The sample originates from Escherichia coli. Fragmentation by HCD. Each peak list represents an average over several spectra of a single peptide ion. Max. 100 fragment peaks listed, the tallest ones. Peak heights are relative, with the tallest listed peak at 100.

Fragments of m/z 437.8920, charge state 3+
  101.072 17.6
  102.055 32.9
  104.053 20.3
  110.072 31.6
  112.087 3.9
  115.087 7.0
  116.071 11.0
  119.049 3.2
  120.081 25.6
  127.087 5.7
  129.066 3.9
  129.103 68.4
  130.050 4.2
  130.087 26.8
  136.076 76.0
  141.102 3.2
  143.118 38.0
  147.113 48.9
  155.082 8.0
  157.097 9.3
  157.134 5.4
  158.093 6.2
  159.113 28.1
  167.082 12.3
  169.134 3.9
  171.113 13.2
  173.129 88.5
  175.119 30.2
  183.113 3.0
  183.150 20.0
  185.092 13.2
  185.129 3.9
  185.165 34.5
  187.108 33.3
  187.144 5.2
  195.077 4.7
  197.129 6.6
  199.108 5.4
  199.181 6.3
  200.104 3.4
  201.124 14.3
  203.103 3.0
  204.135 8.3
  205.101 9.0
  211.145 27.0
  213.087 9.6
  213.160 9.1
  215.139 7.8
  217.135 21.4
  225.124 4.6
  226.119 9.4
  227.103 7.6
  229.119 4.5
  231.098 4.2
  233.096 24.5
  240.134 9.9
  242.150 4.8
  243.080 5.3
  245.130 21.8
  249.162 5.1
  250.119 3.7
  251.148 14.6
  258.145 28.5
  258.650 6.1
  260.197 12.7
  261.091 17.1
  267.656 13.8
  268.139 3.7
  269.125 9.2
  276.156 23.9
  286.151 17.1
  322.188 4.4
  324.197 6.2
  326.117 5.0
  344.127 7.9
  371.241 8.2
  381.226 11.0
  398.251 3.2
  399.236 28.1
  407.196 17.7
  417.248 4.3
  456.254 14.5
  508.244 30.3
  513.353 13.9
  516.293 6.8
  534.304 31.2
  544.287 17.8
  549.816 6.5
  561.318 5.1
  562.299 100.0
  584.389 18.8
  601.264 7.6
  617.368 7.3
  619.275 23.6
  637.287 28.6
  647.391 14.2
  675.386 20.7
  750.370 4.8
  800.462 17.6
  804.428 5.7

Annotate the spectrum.
m/z 147.113: y1
m/z 276.156: y2
m/z 407.196: y3
m/z 508.244: y4
m/z 637.287: y5
m/z 750.370: y6
m/z 286.151: b2
m/z 399.236: b3
m/z 562.299: b4
m/z 675.386: b5
m/z 804.428: b6
m/z 129.103: y1-H2O
m/z 130.087: y1-NH3
m/z 258.145: y2-H2O
m/z 619.275: y5-H2O
m/z 268.139: b2-H2O
m/z 269.125: b2-NH3
m/z 381.226: b3-H2O
m/z 544.287: b4-H2O
m/z 102.055: a1
m/z 371.241: a3
m/z 534.304: a4
m/z 647.391: a5
m/z 104.053: imm M
m/z 112.087: imm R-NH3
m/z 136.076: imm Y

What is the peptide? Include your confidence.
ERLYIETMEK - very high, 99%

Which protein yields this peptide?
Modulator of FtsH protease HflK (hflK, P0ABC7), residues 324 to 333.